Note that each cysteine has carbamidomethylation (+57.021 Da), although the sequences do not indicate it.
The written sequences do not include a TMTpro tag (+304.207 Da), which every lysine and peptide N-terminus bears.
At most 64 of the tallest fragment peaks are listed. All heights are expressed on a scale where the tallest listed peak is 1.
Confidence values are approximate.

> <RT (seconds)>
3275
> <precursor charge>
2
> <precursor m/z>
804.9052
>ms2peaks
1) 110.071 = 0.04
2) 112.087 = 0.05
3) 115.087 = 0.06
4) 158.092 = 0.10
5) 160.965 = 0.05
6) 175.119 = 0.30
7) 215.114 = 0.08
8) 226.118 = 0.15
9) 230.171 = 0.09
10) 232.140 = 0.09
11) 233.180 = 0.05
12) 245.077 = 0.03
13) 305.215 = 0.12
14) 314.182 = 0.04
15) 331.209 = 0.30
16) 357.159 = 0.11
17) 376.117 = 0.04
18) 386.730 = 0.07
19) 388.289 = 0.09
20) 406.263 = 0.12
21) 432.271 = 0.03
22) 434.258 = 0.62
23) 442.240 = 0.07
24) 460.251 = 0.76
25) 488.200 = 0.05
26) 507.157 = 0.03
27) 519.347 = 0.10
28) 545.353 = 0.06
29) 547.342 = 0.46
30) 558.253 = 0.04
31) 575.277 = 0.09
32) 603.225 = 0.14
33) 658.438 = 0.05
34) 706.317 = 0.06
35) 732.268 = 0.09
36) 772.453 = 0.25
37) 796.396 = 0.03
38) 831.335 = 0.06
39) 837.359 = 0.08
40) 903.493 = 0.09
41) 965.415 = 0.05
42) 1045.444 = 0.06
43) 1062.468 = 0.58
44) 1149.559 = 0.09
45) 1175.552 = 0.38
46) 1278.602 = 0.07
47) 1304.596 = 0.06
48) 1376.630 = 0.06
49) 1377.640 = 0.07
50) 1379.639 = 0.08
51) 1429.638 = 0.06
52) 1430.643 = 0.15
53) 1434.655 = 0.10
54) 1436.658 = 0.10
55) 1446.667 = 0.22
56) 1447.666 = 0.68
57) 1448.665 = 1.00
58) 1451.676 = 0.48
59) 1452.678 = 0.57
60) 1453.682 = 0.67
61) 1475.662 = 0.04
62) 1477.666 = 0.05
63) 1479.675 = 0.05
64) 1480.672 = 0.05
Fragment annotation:
  175.119 y(1)+ +R
  232.140 y(2)+ +G
  331.209 y(3)+ +V
  460.251 y(4)+ +E
  575.277 y(5)+ +D
  706.317 y(6)+ +M
  837.359 y(7)+ +M
  965.415 y(8)+ +Q
  1062.468 y(9)+ +P
  1175.552 y(10)+ +L
  434.258 b(1)+ +E
  547.342 b(2)+ +L
  772.453 b(4)+ +PQ
  903.493 b(5)+ +M
  1149.559 b(7)+ +MD
  1278.602 b(8)+ +E
  158.092 y(1)-NH3+
  215.114 y(2)-NH3+
  314.182 y(3)-NH3+
  442.240 y(4)-H2O+
  558.253 y(5)-NH3+
  1045.444 y(9)-NH3+
  406.263 a(1)+
  519.347 a(2)+
  796.396 precursor-NH3++
  226.118 int PQ
  245.077 int DE
  357.159 int PQM
  376.117 int MDE
  488.200 int PQMM
  507.157 int MMDE
  603.225 int PQMMD
  732.268 int PQMMDE
  112.087 Imm-R-NH3
  305.215 whole tag
Leading candidate: ELPQMMDEVGR (secure)
Modifications: only the fixed ones
Calculated mass: 1607.7972 Da
Mass error: -0.8 ppm
Matched intensity: 53%
Bonds covered: 10 of 10
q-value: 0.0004
From protein: ATP-dependent DNA helicase DDX11 (DDX11, Q96FC9)
Precursor neutral mass: 1607.796 Da
Stretches of unproven order: none

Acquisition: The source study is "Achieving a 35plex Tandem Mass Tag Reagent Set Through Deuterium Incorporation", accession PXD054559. Sample from Homo sapiens. The sample: material: cells. Enzyme: trypsin. Fragmentation mode: HCD.